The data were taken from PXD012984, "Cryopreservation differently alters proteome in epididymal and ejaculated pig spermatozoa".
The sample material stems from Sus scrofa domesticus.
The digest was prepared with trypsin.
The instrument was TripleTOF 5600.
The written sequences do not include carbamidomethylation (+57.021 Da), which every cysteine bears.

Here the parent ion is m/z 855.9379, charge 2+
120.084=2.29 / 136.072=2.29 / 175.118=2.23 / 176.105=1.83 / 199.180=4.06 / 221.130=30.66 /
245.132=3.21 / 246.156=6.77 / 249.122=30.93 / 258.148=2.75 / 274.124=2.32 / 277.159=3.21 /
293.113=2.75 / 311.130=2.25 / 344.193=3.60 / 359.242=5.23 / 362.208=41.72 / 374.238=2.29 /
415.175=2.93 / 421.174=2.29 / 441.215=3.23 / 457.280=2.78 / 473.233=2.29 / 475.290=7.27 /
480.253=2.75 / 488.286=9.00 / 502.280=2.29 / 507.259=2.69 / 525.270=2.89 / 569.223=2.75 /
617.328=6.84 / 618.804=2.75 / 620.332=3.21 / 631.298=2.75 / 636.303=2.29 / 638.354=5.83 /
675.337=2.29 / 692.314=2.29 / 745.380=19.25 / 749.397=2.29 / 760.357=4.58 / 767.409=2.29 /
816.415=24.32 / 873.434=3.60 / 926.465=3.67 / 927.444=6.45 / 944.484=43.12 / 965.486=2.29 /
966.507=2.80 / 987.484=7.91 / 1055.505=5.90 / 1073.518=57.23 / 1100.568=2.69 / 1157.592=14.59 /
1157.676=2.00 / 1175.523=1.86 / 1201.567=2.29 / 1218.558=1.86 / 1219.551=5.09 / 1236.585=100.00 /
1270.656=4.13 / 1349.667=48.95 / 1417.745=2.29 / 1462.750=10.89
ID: TFLLYEQAQEEIAR
How sure: 0.99
Competing matches: none
Formula: C77H119N19O25 | Monoisotopic mass: 1709.8625 Da | Precursor error: -0.7 ppm | Backbone bonds with an ion: 12 of 13 | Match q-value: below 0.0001 | Taxon: Sus scrofa | Precursor neutral mass: 1709.861 Da | Stretches of unproven order: T1-F2
Assignments:
y1+ 175.118
y2+ 246.156
y3+ 359.242
y4+ 488.286
y5+ 617.328
y6+ 745.380
y7+ 816.415
y8+ 944.484
y9+ 1073.518
y10+ 1236.585
y10++ 618.804
y11+ 1349.667
y11++ 675.337
y12+ 1462.750
b2+ 249.122
b3+ 362.208
b4+ 475.290
b5+ 638.354
b6+ 767.409
b8+ 966.507
y8-H2O+ 926.465
y8-NH3+ 927.444
y9-H2O+ 1055.505
y10-H2O+ 1218.558
y10-NH3+ 1219.551
b3-H2O+ 344.193
b4-H2O+ 457.280
b6-H2O+ 749.397
a2+ 221.130
int(YE) 293.113
int(YEQ) 421.174
immonium F 120.084